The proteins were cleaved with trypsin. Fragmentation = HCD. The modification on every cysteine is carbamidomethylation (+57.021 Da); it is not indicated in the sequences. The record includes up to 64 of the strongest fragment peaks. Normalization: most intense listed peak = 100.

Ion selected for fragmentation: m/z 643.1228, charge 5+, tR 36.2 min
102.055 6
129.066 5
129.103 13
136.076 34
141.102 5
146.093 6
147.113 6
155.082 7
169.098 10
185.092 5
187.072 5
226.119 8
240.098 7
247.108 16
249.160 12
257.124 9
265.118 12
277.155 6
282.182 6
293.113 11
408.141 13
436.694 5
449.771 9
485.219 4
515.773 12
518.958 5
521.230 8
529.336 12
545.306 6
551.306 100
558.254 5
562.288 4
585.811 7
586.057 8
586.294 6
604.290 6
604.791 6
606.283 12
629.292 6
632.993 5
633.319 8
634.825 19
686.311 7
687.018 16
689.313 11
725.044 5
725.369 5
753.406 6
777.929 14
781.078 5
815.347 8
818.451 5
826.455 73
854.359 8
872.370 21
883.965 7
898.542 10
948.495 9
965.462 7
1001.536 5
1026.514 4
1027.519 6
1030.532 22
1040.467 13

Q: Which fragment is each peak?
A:
* 102.055 = imm. E
* 129.066 = internal AG
* 129.103 = y1-H2O
* 136.076 = imm. Y
* 141.102 = internal PA-CO
* 147.113 = y1
* 155.082 = internal GP
* 169.098 = internal PA
* 185.092 = internal SP
* 187.072 = internal GE
* 226.119 = internal GPA
* 249.160 = internal LY-CO
* 265.118 = internal YE-CO
* 277.155 = internal LY
* 282.182 = internal PAL
* 293.113 = internal YE
* 408.141 = internal YED
* 436.694 = b9^2
* 449.771 = y9^2
* 485.219 = b10^2
* 518.958 = y15^3
* 529.336 = y5
* 551.306 = y16^3
* 558.254 = b5
* 629.292 = b6
* 686.311 = b7
* 687.018 = y19^3
* 689.313 = internal PALYED
* 777.929 = y15^2
* 815.347 = b8
* 826.455 = y16^2
* 854.359 = b9-H2O
* 872.370 = b9
* 883.965 = y17^2
* 898.542 = y9
* 948.495 = y18^2
* 1040.467 = b11

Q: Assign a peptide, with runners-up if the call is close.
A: NDKEAAGEGPALYEDPPDQKTSPSGKPATLK (99%)

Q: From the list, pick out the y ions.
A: y1, y5, y9, y15, y16, y17, y18 and y19.

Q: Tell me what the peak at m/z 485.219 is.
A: The signal at m/z 485.219 is annotated b10^2: the first 10 residues (NDKEAAGEGP), charge 2+.

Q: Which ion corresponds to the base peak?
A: The m/z 551.306 peak is y16^3, meaning the last 16 residues (PPDQKTSPSGKPATLK), charge 3+.

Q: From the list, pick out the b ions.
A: b5, b6, b7, b8, b9, b10 and b11.